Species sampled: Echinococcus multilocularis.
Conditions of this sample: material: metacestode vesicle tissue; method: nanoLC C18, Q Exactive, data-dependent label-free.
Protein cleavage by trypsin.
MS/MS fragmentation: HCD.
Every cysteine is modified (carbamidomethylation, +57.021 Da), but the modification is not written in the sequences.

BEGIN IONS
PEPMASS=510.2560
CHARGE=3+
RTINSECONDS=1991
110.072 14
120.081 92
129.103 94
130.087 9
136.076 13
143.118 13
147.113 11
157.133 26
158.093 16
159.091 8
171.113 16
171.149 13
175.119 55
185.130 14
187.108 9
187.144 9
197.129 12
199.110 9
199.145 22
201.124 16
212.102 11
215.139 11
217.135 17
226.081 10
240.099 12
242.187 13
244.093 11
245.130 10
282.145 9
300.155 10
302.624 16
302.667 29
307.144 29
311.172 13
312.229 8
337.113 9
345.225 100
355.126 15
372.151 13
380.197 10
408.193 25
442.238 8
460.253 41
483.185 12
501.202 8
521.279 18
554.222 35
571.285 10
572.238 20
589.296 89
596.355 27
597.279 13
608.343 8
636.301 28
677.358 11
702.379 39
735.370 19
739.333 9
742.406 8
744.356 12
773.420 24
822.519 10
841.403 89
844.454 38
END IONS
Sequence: ENEQAIAAIEDGIR
Match confidence: high
Modified residues: none
Formula: C63H105N19O25
Precursor mass error: -4.4 ppm
Backbone bonds with an ion: 9 of 13
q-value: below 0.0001
From protein: Erlin 1 (EmuJ_000930000, A0A068Y9Z1)
Protein positions: 240-253
Species: Echinococcus multilocularis
Measured neutral mass: 1527.746 Da
Residues the ladder does not order: E1-N2, E3-A5, G12-I13
Matched peaks: 158.09 -> y1-NH3, 175.12 -> y1, 226.08 -> b2-H2O, 244.09 -> b2, 345.23 -> y3, 355.13 -> b3-H2O, 372.15 -> int. NEQ, 442.24 -> y4-H2O, 460.25 -> y4, 483.19 -> b4-H2O, 554.22 -> b5-H2O, 571.29 -> y5-H2O, 572.24 -> b5, 589.30 -> y5, 702.38 -> y6, 739.33 -> b7-NH3, 773.42 -> y7, 844.45 -> y8
Apparently also in the isolation window: VPTPNVSVVDLTCK/3 at m/z 510.27, with 147.11 -> y1, 197.13 -> b2, 307.14 -> y2, 408.19 -> y3, 521.28 -> y4, 608.34 -> b6, 636.30 -> y5, 735.37 -> y6